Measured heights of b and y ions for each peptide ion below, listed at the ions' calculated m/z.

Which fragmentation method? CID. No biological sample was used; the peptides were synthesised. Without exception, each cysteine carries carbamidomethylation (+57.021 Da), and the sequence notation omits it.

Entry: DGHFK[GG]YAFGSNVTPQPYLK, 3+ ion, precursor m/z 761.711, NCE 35
260.197[2] [y2+]
310.115[4] [b3+]
373.216[7] [y6++]
423.260[6] [y3+]
431.696[2] [b6++]
457.183[5] [b4+]
467.214[3] [b7++]
473.274[1] [y8++]
520.313[25] [y4+]
530.295[2] [y9++]
540.749[11] [b8++]
569.259[5] [b9++]
602.322[5] [y11++]
612.775[8] [b10++]
648.372[8] [y5+]
669.797[27] [b11++]
675.856[10] [y12++]
699.321[7] [b5+]
711.375[23] [y13++]
719.331[70] [b12++]
745.424[86] [y6+]
769.855[12] [b13++]
792.906[2] [y14++]
818.381[3] [b14++]
846.472[100] [y7+]
862.384[8] [b6+]
882.410[22] [b15++]
913.975[6] [y15++]
930.937[2] [b16++]
933.421[13] [b7+]
945.540[20] [y8+]
987.510[5] [y16++]
1012.469[4] [b17++]
1056.039[2] [y17++]
1059.583[12] [y9+]
1069.010[8] [b18++]
1080.490[11] [b8+]
1137.511[5] [b9+]
1146.615[4] [y10+]
1203.637[5] [y11+]
1224.543[3] [b10+]
1437.655[1] [b12+]
1538.702[1] [b13+]

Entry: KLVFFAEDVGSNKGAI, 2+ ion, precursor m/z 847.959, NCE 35
242.186[1] [b2+]
341.255[12] [b3+]
388.255[9] [y4+]
488.323[20] [b4+]
495.249[2] [y10++]
502.298[7] [y5+]
525.287[2] [b9++]
589.330[11] [y6+]
597.314[3] [b11++]
604.301[1] [y12++]
635.392[36] [b5+]
646.352[41] [y7+]
654.335[2] [b12++]
677.836[2] [y13++]
706.429[27] [b6+]
718.383[13] [b13++]
727.370[6] [y14++]
745.420[58] [y8+]
746.893[32] [b14++]
782.412[100] [b15++]
835.471[20] [b7+]
860.447[18] [y9+]
950.498[75] [b8+]
989.490[28] [y10+]
1049.567[69] [b9+]
1060.527[53] [y11+]
1106.588[20] [b10+]
1193.620[18] [b11+]
1207.595[44] [y12+]
1307.663[21] [b12+]
1354.664[44] [y13+]
1435.758[10] [b13+]
1453.732[25] [y14+]
1566.816[11] [y15+]

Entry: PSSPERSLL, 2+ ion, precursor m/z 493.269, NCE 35
185.092[20] [b2+]
245.186[3] [y2+]
272.124[16] [b3+]
327.664[25] [b6++]
357.711[23] [y6++]
369.177[3] [b4+]
371.180[3] [b7++]
401.227[16] [y7++]
427.722[59] [b8++]
488.319[4] [y4+]
617.362[9] [y5+]
654.321[7] [b6+]
714.414[100] [y6+]
741.353[3] [b7+]
801.446[84] [y7+]
854.437[13] [b8+]
888.479[35] [y8+]

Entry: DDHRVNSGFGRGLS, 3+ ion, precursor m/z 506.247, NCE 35
216.632[2] [y4++]
219.134[1] [y2+]
231.061[2] [b2+]
245.143[2] [y5++]
262.614[4] [b4++]
312.148[5] [b5++]
318.677[5] [y6++]
368.120[4] [b3+]
369.170[19] [b6++]
390.704[7] [y8++]
412.686[13] [b7++]
432.257[17] [y4+]
441.197[22] [b8++]
447.725[5] [y9++]
489.278[49] [y5+]
497.259[100] [y10++]
514.731[4] [b9++]
524.221[4] [b4+]
543.242[1] [b10++]
575.310[30] [y11++]
621.292[4] [b11++]
623.290[4] [b5+]
636.346[23] [y6+]
643.839[46] [y12++]
649.803[4] [b12++]
693.368[17] [y7+]
701.353[6] [y13++]
706.345[22] [b13++]
737.333[4] [b6+]
780.400[12] [y8+]
881.386[2] [b8+]
894.443[5] [y9+]

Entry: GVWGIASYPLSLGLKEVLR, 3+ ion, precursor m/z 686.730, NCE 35
343.176[2] [b3+]
400.198[9] [b4+]
513.282[15] [b5+]
584.319[13] [b6+]
612.887[13] [y11++]
671.351[7] [b7+]
694.419[12] [y12++]
737.935[50] [y13++]
773.454[100] [y14++]
814.515[1] [y7+]
829.996[22] [y15++]
834.414[1] [b8+]
858.506[41] [y16++]
942.535[1] [b18++]
951.546[13] [y17++]

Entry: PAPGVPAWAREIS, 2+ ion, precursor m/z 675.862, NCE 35
323.171[5] [b4+]
422.240[21] [b5+]
465.246[5] [y8++]
504.278[2] [y4+]
514.780[5] [y9++]
519.293[2] [b6+]
543.291[2] [y10++]
566.799[5] [b11++]
575.315[4] [y5+]
590.330[2] [b7+]
591.817[100] [y11++]
623.341[25] [b12++]
627.336[7] [y12++]
761.394[3] [y6+]
776.409[2] [b8+]
832.431[2] [y7+]
847.446[1] [b9+]
929.484[93] [y8+]
1028.552[2] [y9+]
1085.574[2] [y10+]
1182.627[15] [y11+]

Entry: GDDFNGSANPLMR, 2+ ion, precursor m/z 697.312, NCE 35
288.083[7] [b3+]
306.159[14] [y2+]
419.243[4] [y3+]
423.219[1] [y8++]
435.151[10] [b4+]
480.240[1] [y9++]
516.296[100] [y4+]
549.194[18] [b5+]
553.774[7] [y10++]
606.215[7] [b6+]
611.288[8] [y11++]
630.339[56] [y5+]
701.376[3] [y6+]
764.285[12] [b8+]
788.408[23] [y7+]
845.430[63] [y8+]
878.328[30] [b9+]
959.473[36] [y9+]
975.380[1] [b10+]
1088.464[8] [b11+]
1106.541[1] [y10+]
1219.505[14] [b12+]
1221.568[3] [y11+]

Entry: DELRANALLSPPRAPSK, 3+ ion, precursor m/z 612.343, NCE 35
201.621[3] [y4++]
245.077[2] [b2+]
328.198[1] [y6++]
331.198[2] [y3+]
350.175[2] [b6++]
376.724[51] [y7++]
385.693[10] [b7++]
402.235[2] [y4+]
420.240[36] [y8++]
442.235[11] [b8++]
476.782[10] [y9++]
498.777[9] [b9++]
514.262[5] [b4+]
533.324[7] [y10++]
542.293[16] [b10++]
558.336[3] [y5+]
568.843[2] [y11++]
585.299[5] [b5+]
590.820[6] [b11++]
625.864[3] [y12++]
639.346[4] [b12++]
655.389[29] [y6+]
661.383[4] [y13++]
699.342[5] [b6+]
717.397[4] [b13++]
739.434[5] [y14++]
752.441[100] [y7+]
770.379[37] [b7+]
795.976[3] [y15++]
801.442[4] [b15++]
839.473[70] [y8+]
844.958[27] [b16++]
883.463[61] [b8+]
952.557[21] [y9+]
996.547[20] [b9+]
1065.641[5] [y10+]
1083.579[15] [b10+]

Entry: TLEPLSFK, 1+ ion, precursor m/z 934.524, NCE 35
294.181[2] [y2+]
344.182[1] [b3+]
381.213[14] [y3+]
441.234[2] [b4+]
494.297[3] [y4+]
554.318[2] [b5+]
591.350[100] [y5+]
641.350[7] [b6+]
720.393[11] [y6+]
788.419[8] [b7+]
833.477[2] [y7+]

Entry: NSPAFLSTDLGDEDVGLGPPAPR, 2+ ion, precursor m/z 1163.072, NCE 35
370.172[1] [b4+]
440.262[4] [y4+]
517.241[6] [b5+]
537.314[56] [y5+]
554.293[4] [y11++]
594.336[96] [y6+]
611.807[6] [y12++]
630.325[16] [b6+]
640.318[4] [y13++]
696.859[5] [y14++]
707.420[18] [y7+]
717.357[11] [b7+]
754.373[6] [y15++]
764.441[95] [y8+]
804.897[5] [y16++]
818.404[9] [b8+]
848.413[3] [y17++]
863.510[41] [y9+]
904.955[5] [y18++]
933.431[23] [b9+]
978.537[37] [y10+]
1014.008[9] [y20++]
1046.515[20] [b10+]
1062.534[100] [y21++]
1103.537[9] [b11+]
1106.050[19] [y22++]
1107.579[27] [y11+]
1218.564[15] [b12+]
1222.606[24] [y12+]
1279.628[84] [y13+]
1347.606[11] [b13+]
1392.712[39] [y14+]
1462.633[15] [b14+]
1507.739[38] [y15+]
1561.702[27] [b15+]
1608.786[22] [y16+]
1618.723[4] [b16+]
1695.818[52] [y17+]
1731.807[37] [b17+]
1788.829[16] [b18+]
1808.902[11] [y18+]
1955.971[6] [y19+]

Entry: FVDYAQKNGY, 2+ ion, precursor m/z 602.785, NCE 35
182.081[13] [y1+]
239.103[15] [y2+]
247.144[35] [b2+]
353.146[5] [y3+]
362.171[31] [b3+]
422.203[11] [y7++]
426.716[1] [b7++]
479.717[5] [y8++]
481.241[37] [y4+]
483.738[8] [b8++]
512.248[100] [b9++]
525.234[15] [b4+]
529.251[5] [y9++]
596.271[5] [b5+]
609.299[8] [y5+]
680.336[41] [y6+]
724.330[20] [b6+]
843.400[24] [y7+]
852.425[11] [b7+]
958.427[75] [y8+]
966.468[19] [b8+]
1023.489[21] [b9+]
1057.495[3] [y9+]

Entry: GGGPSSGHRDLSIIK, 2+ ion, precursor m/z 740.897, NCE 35
260.197[10] [y2+]
356.156[3] [b5+]
373.281[5] [y3+]
397.189[5] [b9++]
422.766[5] [y7++]
443.188[3] [b6+]
454.702[8] [b10++]
460.313[13] [y4+]
500.210[3] [b7+]
511.244[28] [b11++]
519.806[5] [y9++]
554.760[46] [b12++]
563.322[8] [y10++]
573.397[44] [y5+]
606.838[5] [y11++]
611.302[100] [b13++]
637.269[10] [b8+]
655.365[28] [y12++]
667.844[67] [b14++]
683.875[26] [y13++]
688.424[23] [y6+]
712.386[44] [y14++]
793.370[10] [b9+]
844.525[13] [y7+]
908.397[51] [b10+]
981.584[10] [y8+]
1021.481[15] [b11+]
1038.605[13] [y9+]
1108.513[8] [b12+]
1125.637[5] [y10+]
1221.597[41] [b13+]
1334.681[23] [b14+]

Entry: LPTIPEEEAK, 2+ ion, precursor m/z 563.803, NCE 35
211.144[6] [b2+]
218.150[6] [y2+]
312.192[13] [b3+]
351.669[20] [y6++]
408.211[3] [y7++]
425.276[17] [b4+]
476.235[3] [y4+]
507.261[80] [y9++]
605.278[1] [y5+]
651.371[1] [b6+]
702.330[100] [y6+]
815.415[11] [y7+]
909.456[7] [b8+]
916.462[27] [y8+]
1013.515[3] [y9+]